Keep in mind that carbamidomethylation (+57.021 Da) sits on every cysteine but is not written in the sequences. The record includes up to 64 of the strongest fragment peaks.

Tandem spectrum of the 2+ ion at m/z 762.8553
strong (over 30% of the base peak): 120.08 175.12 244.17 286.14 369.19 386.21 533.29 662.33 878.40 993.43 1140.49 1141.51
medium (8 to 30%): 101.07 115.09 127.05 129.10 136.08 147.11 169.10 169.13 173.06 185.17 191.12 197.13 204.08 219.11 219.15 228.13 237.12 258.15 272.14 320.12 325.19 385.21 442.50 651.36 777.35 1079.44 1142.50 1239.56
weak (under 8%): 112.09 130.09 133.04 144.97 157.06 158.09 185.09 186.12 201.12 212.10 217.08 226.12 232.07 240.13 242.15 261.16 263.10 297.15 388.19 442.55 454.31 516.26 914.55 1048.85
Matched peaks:
175.12,y1+ +R
386.21,y3+ +PN
533.29,y4+ +F
662.33,y5+ +E
777.35,y6+ +D
878.40,y7+ +T
993.43,y8+ +D
1140.49,y9+ +F
1239.56,y10+ +V
173.06,b2+ +GD
286.14,b3+ +I
385.21,b4+ +V
158.09,y1-NH3+
272.14,y2-NH3+
369.19,y3-NH3+
516.26,y4-NH3+
258.15,a3+
212.10,int(PN)
217.08,int(DT)
263.10,int(FD)
112.09,immonium R-NH3
120.08,immonium F
Interpretation: GDIVFDTDEFPNR
Estimated probability: 0.99
Monoisotopic mass: 1523.6892 Da
Mass error: +4.5 ppm
Share of listed intensity explained: 65%
Cleavages seen: 10 of 12
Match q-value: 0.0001

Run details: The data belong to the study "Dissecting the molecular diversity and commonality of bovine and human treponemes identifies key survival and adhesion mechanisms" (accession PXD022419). Recorded for this sample: organism: Treponema sp. T19; material: cell pellet. The peptides come from proteins digested with trypsin. Acquired on Q Exactive.